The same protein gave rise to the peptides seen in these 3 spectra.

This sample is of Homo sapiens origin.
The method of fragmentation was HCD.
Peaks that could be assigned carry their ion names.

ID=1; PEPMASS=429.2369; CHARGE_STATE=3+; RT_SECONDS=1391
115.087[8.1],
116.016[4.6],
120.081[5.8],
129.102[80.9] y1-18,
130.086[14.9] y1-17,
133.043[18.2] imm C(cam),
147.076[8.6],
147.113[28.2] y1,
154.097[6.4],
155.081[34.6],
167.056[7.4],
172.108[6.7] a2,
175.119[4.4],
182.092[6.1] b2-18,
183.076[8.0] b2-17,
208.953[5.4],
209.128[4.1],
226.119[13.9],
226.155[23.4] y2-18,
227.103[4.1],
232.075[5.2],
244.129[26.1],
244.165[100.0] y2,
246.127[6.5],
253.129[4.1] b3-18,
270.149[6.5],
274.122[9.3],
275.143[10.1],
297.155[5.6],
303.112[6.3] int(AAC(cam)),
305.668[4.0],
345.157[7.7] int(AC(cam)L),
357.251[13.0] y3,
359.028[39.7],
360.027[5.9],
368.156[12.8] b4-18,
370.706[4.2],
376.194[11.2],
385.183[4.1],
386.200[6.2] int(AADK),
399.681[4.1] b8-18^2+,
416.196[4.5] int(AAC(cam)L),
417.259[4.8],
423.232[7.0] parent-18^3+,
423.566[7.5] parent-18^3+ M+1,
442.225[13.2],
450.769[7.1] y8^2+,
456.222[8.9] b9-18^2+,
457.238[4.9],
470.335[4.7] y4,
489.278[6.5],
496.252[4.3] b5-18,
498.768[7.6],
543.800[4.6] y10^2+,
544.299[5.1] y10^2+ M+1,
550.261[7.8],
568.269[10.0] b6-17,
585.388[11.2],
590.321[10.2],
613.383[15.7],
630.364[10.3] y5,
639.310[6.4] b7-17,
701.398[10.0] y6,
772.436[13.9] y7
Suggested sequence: QAADKAAC(cam)LLPK (prob. 99%)

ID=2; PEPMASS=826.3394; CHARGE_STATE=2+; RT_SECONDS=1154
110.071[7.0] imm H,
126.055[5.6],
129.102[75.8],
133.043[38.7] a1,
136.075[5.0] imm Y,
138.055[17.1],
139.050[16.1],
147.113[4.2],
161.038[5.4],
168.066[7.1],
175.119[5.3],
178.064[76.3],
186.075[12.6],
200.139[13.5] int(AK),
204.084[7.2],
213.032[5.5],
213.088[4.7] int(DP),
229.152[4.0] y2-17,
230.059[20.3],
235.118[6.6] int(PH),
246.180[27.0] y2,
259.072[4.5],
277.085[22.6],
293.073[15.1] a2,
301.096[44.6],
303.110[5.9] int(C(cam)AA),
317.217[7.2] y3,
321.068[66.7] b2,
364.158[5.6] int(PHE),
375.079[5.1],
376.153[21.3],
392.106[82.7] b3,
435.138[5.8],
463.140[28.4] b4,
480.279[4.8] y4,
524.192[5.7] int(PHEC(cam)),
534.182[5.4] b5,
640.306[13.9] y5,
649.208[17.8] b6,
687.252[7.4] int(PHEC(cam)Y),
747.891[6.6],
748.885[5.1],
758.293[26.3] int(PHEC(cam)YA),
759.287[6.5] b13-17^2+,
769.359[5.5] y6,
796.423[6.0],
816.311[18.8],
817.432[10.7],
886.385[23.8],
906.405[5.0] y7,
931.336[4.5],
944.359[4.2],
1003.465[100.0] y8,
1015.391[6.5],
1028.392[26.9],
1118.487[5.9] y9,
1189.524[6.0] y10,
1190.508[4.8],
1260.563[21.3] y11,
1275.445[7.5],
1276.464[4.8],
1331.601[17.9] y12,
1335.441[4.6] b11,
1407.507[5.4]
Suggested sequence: C(cam)C(cam)AAADPHEC(cam)YAKV (prob. 99%)

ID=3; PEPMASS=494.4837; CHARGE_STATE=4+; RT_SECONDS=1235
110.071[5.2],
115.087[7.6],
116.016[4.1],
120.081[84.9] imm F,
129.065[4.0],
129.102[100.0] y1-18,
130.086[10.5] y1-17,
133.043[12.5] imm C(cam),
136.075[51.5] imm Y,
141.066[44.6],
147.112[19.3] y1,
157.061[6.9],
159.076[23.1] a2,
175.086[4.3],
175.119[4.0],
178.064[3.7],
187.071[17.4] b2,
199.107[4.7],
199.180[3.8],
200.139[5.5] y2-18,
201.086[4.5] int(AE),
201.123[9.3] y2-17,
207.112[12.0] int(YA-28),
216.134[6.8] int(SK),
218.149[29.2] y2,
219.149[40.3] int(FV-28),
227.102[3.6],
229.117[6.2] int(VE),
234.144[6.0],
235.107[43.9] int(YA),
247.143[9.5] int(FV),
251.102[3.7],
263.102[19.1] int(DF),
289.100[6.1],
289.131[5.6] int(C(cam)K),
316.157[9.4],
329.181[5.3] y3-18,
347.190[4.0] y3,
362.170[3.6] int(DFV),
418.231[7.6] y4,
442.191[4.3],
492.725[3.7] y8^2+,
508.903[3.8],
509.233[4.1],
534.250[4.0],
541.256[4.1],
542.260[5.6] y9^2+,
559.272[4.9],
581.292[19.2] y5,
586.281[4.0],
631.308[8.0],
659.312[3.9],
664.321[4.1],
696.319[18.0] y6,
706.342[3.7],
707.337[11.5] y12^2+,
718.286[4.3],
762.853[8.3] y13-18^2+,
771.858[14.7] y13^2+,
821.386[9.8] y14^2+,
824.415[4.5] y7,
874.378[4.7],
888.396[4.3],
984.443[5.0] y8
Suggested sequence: ADFVESKDVC(cam)KN(deam)YAEAK (prob. 99%)

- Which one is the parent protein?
  Albumin (ALB, P02768).

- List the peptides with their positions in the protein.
  QAADKAACLLPK (194-205), ADFVESKDVCKNYAEAK (331-347), CCAAADPHECYAKV (384-397).

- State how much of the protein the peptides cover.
  43 of 609 amino acid residues (7%).